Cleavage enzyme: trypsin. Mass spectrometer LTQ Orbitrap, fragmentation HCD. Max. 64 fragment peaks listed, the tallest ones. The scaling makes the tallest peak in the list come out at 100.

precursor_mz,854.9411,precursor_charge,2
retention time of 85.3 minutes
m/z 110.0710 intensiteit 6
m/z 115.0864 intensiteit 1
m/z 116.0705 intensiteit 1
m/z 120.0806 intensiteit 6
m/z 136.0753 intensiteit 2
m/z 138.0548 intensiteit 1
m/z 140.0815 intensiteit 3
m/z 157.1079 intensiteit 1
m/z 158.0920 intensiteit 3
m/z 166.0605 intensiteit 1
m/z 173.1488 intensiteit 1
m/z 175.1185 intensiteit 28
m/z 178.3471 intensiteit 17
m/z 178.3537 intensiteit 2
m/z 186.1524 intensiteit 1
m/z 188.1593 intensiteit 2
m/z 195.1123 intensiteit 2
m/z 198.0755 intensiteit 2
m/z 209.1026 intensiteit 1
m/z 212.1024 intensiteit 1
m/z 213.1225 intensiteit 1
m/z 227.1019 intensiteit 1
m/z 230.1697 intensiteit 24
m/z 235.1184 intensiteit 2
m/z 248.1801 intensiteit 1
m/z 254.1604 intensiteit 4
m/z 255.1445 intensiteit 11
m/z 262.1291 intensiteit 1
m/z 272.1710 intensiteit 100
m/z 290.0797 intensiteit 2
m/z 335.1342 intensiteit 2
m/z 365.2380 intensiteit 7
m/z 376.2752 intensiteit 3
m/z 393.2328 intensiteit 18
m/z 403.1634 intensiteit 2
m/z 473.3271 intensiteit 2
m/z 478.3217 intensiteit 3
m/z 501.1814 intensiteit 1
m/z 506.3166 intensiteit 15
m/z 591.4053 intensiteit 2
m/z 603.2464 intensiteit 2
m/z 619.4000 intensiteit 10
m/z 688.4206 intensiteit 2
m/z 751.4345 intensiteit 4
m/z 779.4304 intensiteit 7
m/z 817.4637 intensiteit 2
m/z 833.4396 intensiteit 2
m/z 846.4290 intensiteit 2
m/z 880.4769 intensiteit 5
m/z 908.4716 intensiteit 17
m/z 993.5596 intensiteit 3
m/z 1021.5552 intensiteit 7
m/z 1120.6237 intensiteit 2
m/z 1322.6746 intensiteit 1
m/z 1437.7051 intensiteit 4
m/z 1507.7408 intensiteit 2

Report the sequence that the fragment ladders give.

Precursor at m/z 854.9411 and 2+, hence neutral mass 1707.868 Da.

b ions read from the N-terminal end; the starting point is a proton (1.007):
b1 393.2328: +392.2255 = Y with the terminal +229.16
b2 506.3166: +113.0838 = L/I
b3 619.4000: +113.0834 = L/I
b4 779.4304: +160.0304 = C(+57.02)
b5 908.4716: +129.0412 = E
b6 1021.5552: +113.0836 = L/I
b7 1120.6237: +99.0685 = V
b9 1322.6746: +202.0509 = a gap (could be D + S, in either order)
b10 1437.7051: +115.0305 = D
From the last b ion up to MH+ less water: 253.16 = a gap (could be P + R, in either order)

The steps fix (tmt)-YLLC(cam)ELV<202.0509>D<253.16>, where a mass stands for residues that they leave open. Each L may be isoleucine.

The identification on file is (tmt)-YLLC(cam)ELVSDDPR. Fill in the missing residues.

202.0509: SD, 202.059 by calculation
253.16: PR, 253.154 by calculation
Total: 1707.870 Da calculated, 1707.868 Da from the precursor.

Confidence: confident
Fragment annotation: {"136.0753": "immonium Y", "157.1079": "y(1)-H2O", "158.0920": "y(1)-NH3", "175.1185": "y(1)", "230.1697": "tag ion", "254.1604": "y(2)-H2O", "255.1445": "y(2)-NH3", "272.1710": "y(2)", "290.0797": "internal C(cam)E", "365.2380": "a(1)", "393.2328": "b(1)", "403.1634": "internal LC(cam)E", "478.3217": "a(2)", "506.3166": "b(2)", "591.4053": "a(3)", "619.4000": "b(3)", "751.4345": "a(4)", "779.4304": "b(4)", "846.4290": "precursor-NH3++", "880.4769": "a(5)", "908.4716": "b(5)", "993.5596": "a(6)", "1021.5552": "b(6)", "1120.6237": "b(7)", "1322.6746": "b(9)", "1437.7051": "b(10)"}